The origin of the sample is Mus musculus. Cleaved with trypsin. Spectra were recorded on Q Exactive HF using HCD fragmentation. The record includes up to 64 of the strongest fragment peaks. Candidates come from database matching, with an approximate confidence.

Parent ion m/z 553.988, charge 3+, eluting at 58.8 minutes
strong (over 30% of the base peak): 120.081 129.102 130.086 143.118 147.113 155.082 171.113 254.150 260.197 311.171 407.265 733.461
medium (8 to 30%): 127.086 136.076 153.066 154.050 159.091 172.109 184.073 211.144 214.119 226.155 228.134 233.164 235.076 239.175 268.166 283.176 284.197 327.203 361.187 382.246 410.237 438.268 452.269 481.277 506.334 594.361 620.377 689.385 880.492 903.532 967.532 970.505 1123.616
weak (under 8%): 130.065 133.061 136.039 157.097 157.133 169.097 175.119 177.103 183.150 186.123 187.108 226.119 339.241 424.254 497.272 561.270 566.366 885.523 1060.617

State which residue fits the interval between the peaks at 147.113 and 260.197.
The difference is 113.084, which corresponds to leucine or isoleucine (L/I), residue mass 113.084.

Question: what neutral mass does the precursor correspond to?
1658.942 Da, which is the difference m/z − 1.00728 multiplied by 3.

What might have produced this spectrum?
* VALPGVGVSM[+15.9949]LNVFLK - 0.99

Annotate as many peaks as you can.
imm(F) at 120.081, PG-CO internal at 127.086, y1-H2O at 129.102, y1-NH3 at 130.086, a2 at 143.118, y1 at 147.113, PG internal at 155.082, GV internal at 157.097, VS-H2O internal at 169.097, b2 at 171.113, LP-CO internal at 183.150, NV-CO internal at 186.123, VS internal at 187.108, LP internal at 211.144, NV internal at 214.119, LN internal at 228.134, SM[+15.9949] internal at 235.076, PGV internal at 254.150, y2 at 260.197, LPG internal at 268.166, b3 at 284.197, PGVG internal at 311.171, LNV internal at 327.203, NVF internal at 361.187, y3 at 407.265, PGVGV internal at 410.237, b5 at 438.268, PGVGVS internal at 497.272, y4 at 506.334, a7 at 566.366, b7 at 594.361, y5 at 620.377, y6 at 733.461, y7 at 880.492, y8-CH4SO at 903.532, y8 at 967.532, y10 at 1123.616

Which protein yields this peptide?
Cytochrome c oxidase subunit 6A1, mitochondrial (Cox6a1, P43024), residues 47 to 62.

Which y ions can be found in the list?
y1, y2, y3, y4, y5, y6, y7, y8 and y10.